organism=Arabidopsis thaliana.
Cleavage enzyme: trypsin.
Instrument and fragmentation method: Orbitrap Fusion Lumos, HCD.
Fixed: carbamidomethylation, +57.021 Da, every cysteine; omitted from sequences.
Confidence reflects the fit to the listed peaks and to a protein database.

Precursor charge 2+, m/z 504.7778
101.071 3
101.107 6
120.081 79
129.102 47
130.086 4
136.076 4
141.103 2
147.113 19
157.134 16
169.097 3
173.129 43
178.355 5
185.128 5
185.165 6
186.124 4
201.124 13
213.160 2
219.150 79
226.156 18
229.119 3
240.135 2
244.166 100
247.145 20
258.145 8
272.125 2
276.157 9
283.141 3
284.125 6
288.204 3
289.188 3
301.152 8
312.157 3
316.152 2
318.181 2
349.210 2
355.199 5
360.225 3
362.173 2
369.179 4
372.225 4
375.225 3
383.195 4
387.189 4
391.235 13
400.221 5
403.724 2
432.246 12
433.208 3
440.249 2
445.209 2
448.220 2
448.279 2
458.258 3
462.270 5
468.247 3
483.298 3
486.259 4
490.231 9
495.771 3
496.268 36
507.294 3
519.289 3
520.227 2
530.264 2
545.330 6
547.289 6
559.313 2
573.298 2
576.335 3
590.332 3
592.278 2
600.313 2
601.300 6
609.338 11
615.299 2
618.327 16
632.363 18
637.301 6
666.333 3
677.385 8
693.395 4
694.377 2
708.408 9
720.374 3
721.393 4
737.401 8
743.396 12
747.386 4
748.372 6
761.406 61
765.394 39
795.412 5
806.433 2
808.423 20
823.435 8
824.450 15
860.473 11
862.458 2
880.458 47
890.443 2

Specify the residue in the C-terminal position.
Residue: lysine (K).

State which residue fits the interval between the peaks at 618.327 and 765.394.
The two peaks differ by 147.067; this matches phenylalanine (F), residue mass 147.068.

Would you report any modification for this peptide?
Nope.

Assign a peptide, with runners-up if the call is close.
KGDVFAFPK, 99%

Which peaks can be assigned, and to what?
y1 (147.113), y2 (244.166), y3 (391.235), y4 (462.270), y5 (609.338), y6 (708.408), y7 (823.435), y8 (880.458), b2 (186.124), b3 (301.152), b4 (400.221), b5 (547.289), b6 (618.327), b7 (765.394), b8 (862.458), y1-H2O (129.102), y1-NH3 (130.086), y2-H2O (226.156), b2-NH3 (169.097), b3-H2O (283.141), b3-NH3 (284.125), b5-NH3 (530.264), b6-H2O (600.313), b6-NH3 (601.300), b7-H2O (747.386), b7-NH3 (748.372), a1 (101.107), a4 (372.225), a6 (590.332), a7 (737.401), precursor-H2O^2+ (495.771), precursor-NH3^2+ (496.268), int(GDV) (272.125), int(VFA) (318.181), int(DVF) (362.173), int(DVFA) (433.208), imm F (120.081)
Probably mixed in: FVESLGVEK (2+), giving b2 (247.145), y2 (276.157), y3 (375.225), y4 (432.246), y5 (545.330), y6 (632.363), y7 (761.406), y8 (860.473)